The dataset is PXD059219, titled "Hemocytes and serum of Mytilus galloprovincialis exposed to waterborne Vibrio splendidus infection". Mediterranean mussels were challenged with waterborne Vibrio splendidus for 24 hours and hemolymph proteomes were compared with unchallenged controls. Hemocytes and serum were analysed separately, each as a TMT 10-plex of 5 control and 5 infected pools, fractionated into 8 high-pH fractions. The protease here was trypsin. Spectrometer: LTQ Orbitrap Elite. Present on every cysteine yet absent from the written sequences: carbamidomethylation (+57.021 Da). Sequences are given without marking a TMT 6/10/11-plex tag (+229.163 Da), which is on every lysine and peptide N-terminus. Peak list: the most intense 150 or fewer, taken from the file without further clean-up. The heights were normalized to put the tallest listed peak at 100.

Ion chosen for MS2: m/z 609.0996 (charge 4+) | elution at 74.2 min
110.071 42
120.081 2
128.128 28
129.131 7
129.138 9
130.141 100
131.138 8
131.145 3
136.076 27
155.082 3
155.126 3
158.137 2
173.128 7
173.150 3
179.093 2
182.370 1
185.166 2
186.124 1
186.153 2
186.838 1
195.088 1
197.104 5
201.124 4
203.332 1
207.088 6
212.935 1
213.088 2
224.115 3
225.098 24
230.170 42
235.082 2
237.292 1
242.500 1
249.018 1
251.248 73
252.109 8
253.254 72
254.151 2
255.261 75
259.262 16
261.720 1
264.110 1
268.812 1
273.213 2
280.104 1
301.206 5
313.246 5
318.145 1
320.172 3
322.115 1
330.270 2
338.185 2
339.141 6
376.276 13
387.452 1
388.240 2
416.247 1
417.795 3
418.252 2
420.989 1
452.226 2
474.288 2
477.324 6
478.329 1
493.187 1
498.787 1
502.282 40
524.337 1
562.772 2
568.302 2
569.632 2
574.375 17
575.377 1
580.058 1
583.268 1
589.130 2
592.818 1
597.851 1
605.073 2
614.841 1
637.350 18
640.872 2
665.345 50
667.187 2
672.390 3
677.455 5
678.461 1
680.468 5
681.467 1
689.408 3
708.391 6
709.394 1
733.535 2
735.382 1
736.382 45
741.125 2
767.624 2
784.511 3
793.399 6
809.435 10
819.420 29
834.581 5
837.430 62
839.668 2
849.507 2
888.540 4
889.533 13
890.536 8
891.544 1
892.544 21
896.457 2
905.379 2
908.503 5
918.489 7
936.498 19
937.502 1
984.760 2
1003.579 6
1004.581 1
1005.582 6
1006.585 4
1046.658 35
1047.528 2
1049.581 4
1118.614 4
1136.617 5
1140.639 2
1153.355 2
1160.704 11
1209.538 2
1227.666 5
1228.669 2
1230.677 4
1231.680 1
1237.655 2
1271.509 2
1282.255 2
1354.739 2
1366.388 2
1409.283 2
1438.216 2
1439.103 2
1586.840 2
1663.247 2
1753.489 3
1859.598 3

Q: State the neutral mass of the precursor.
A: The m/z less the proton mass (1.00728), all multiplied by 4, is 2432.369 Da.

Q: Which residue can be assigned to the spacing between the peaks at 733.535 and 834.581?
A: Observed 101.046, residue mass 101.048, matched to threonine (T).

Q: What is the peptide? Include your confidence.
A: ASGGYATVISHNPDTKK
Confidence: 0.99

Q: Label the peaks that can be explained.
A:
imm. H 110.071
reporter ion 128.128
reporter ion 129.131
reporter ion 129.138
reporter ion 130.141
reporter ion 131.138
reporter ion 131.145
imm. Y 136.076
int(TV-CO) 173.128
int(SH-CO) 197.104
int(TV) 201.124
int(SH-H2O) 207.088
int(PD) 213.088
int(HN-CO) 224.115
int(SH) 225.098
intact tag 230.170
int(HN) 252.109
a1 273.213
b1 301.206
int(ISH-H2O) 320.172
int(ISH) 338.185
int(SHN) 339.141
y1 376.276
b2 388.240
y3(2+) 417.795
int(ISHN) 452.226
a4 474.288
b4 502.282
a5 637.350
y7-NH3(2+) 640.872
b5 665.345
a6 708.391
a6 M+1 709.394
y2 733.535
b6 736.382
a7 809.435
b7-H2O 819.420
y3 834.581
b7 837.430
y11(2+) 849.507
a8 908.503
b8-H2O 918.489
b8 936.498
b8 M+1 937.502
y5 1046.658
b9 1049.581
b10-H2O 1118.614
b10 1136.617
y6 1160.704

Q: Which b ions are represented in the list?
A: b1, b2, b4, b5, b6, b7, b8, b9 and b10.

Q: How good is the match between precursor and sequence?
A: The theoretical value, m/z 609.0981, yields a relative error of +2.5 ppm.

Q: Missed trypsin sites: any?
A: The chain stayed uncut after K16, which makes 1.

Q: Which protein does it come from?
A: Large ribosomal subunit protein uL2 (MGAL_10B002447, A0A8B6C5C7), residues 129 to 145.